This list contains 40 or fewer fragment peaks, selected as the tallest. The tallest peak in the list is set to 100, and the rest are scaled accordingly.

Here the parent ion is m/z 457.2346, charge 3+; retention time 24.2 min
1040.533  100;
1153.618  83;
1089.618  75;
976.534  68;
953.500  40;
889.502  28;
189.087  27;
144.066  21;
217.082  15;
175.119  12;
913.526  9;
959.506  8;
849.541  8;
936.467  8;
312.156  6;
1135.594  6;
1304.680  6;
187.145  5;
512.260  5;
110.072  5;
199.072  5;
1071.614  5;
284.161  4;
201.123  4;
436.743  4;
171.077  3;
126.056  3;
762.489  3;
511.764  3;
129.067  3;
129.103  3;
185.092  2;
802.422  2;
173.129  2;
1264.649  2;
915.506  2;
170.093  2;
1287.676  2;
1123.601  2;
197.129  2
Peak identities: {"173.129": "IS-CO internal", "175.119": "y1+", "185.092": "SP internal", "189.087": "a2+", "199.072": "b2-H2O+", "201.123": "IS internal", "217.082": "b2+", "312.156": "b3-H2O+", "511.764": "y8-H2O++", "512.260": "y8-NH3++", "889.502": "y7-CH4SO+", "936.467": "y7-NH3+", "953.500": "y7+", "976.534": "y8-CH4SO+", "1040.533": "y8+", "1089.618": "y9-CH4SO+", "1153.618": "y9+"}
Shortlist:
- DTISPYSRM[Oxidation]KR | good
Modifications: oxidation on M9 | Monoisotopic mass: 1368.6820 Da | Mass error: -0.0 ppm | Source protein: Sphingolipid delta(4)-desaturase DES1 (DEGS1, O15121) | Species: Homo sapiens

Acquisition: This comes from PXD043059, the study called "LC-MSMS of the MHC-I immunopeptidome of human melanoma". The sample under study is from Homo sapiens. Recorded for this sample: extract: MHC class I immunoprecipitated peptides. The peptides were measured without protease digestion. Data acquired on orbitrap.